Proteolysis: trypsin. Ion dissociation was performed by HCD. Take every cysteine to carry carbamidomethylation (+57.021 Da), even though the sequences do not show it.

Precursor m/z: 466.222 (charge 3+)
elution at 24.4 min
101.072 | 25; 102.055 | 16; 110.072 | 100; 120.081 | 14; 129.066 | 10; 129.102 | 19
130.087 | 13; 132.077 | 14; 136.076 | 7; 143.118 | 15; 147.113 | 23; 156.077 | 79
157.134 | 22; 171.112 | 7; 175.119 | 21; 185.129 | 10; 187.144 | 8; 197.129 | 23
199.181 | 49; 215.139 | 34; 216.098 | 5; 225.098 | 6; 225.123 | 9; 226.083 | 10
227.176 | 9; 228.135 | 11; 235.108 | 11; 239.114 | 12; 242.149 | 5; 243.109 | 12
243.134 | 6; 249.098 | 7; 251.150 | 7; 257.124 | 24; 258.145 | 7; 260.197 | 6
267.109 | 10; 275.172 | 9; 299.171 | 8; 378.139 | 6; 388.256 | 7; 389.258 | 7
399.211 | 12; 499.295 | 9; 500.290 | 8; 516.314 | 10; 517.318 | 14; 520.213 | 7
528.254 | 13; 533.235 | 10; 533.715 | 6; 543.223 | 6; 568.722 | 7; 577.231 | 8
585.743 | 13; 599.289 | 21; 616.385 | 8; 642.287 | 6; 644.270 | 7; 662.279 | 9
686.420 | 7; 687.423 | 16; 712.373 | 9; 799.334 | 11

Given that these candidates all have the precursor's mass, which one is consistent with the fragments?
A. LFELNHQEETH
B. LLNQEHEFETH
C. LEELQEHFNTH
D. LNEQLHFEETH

Select B (LLNQEHEFETH). Matched fragment ions of the b and y series: 4 for A, 9 for B, 5 for C and 7 for D.

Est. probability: 0.99
Peak identities: 101.07 immonium Q | 102.06 immonium E | 110.07 immonium H | 120.08 immonium F | 129.07 y2++ | 156.08 y1 | 199.18 a2 | 227.18 b2 | 228.14 internal-LN | 239.11 y2-H2O | 243.11 internal-NQ | 249.10 internal-EH-H2O | 257.12 y2 | 267.11 internal-EH | 520.21 y8-NH3++ | 533.24 y4 | 543.22 internal-EHEF | 577.23 y9-NH3++ | 585.74 y9++ | 642.29 y10++ | 644.27 y5-H2O | 662.28 y5 | 799.33 y6